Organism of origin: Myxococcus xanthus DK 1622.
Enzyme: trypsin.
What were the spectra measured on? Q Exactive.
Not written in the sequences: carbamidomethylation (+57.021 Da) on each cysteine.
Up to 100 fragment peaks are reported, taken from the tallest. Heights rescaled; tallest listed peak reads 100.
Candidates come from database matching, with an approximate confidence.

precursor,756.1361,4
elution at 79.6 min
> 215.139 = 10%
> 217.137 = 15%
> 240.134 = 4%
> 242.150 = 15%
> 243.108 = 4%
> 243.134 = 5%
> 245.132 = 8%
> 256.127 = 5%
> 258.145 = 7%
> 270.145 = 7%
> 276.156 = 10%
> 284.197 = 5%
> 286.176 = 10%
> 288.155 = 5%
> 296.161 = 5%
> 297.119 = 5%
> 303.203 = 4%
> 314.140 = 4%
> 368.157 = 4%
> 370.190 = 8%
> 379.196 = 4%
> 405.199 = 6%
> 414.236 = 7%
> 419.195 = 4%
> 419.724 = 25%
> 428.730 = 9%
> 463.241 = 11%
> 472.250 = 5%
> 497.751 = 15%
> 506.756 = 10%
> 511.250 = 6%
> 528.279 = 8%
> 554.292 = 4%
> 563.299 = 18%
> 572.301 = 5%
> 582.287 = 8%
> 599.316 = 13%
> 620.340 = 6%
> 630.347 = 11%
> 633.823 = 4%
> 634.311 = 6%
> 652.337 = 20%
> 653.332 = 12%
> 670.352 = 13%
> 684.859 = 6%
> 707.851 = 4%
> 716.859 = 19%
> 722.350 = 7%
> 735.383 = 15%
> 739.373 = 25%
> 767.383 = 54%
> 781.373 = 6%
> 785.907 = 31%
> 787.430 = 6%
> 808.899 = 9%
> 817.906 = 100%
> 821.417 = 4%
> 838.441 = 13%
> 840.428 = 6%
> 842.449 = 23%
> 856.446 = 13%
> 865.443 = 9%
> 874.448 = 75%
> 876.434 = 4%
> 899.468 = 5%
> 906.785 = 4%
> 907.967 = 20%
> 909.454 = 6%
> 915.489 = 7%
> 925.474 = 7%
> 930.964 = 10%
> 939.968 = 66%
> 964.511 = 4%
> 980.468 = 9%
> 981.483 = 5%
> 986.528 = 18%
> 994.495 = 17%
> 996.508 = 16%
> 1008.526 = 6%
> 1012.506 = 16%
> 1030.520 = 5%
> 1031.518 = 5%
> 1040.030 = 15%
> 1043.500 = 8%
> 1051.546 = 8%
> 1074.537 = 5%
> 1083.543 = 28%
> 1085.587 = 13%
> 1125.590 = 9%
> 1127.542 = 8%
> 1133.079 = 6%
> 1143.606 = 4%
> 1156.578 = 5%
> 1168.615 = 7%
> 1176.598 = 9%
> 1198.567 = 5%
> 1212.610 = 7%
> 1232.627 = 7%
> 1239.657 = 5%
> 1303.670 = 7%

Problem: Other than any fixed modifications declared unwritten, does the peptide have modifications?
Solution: Yes, list oxidation on M19.

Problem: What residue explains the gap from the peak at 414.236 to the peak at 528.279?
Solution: Here the gap is 114.043, a match for asparagine (N) with its residue mass of 114.043.

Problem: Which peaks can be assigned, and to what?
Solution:
215.139: internal LT
217.137: internal LM-CO
242.150: internal LQ
243.108: internal QN
245.132: internal LM
258.145: y2-H2O
270.145: internal SSL-H2O
276.156: y2
286.176: b3
288.155: internal SSL
405.199: y3
414.236: b4
419.195: internal SSLM
511.250: b5-NH3
528.279: b5
582.287: b6-NH3
599.316: b6
620.340: y11-CH4SO^2
630.347: y5
652.337: y11^2
653.332: b7-NH3
670.352: b7
684.859: y12-CH4SO^2
707.851: y12-H2O^2
716.859: y12^2
735.383: y13-CH4SO^2
739.373: b8-H2O
767.383: y13^2
785.907: y14-CH4SO^2
808.899: y14-H2O^2
817.906: y14^2
838.441: b9-H2O
842.449: y15-CH4SO^2
856.446: b9
865.443: y15-H2O^2
874.448: y15^2
907.967: y16-CH4SO^2
915.489: y7
925.474: b10-H2O
930.964: y16-H2O^2
939.968: y16^2
964.511: y17-CH4SO^2
986.528: y8
996.508: y17^2
1012.506: b11-H2O
1030.520: b11
1031.518: y18-NH3^2
1040.030: y18^2
1051.546: y19-CH4SO^2
1074.537: y19-H2O^2
1083.543: y19^2
1085.587: y9
1125.590: b12-H2O
1133.079: y20^2
1143.606: b12
1176.598: y21^2
1232.627: y10
1303.670: y11

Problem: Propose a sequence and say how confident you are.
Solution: TALQNAASVSSLMLTTEAM[Oxidation]VAERPKEEK (confidence 99%)

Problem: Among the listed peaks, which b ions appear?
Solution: b3, b4, b5, b6, b7, b9, b11 and b12.

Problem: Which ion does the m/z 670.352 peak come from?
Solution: That's b7 at m/z 670.352, in other words the first 7 residues (TALQNAA), charge 1+.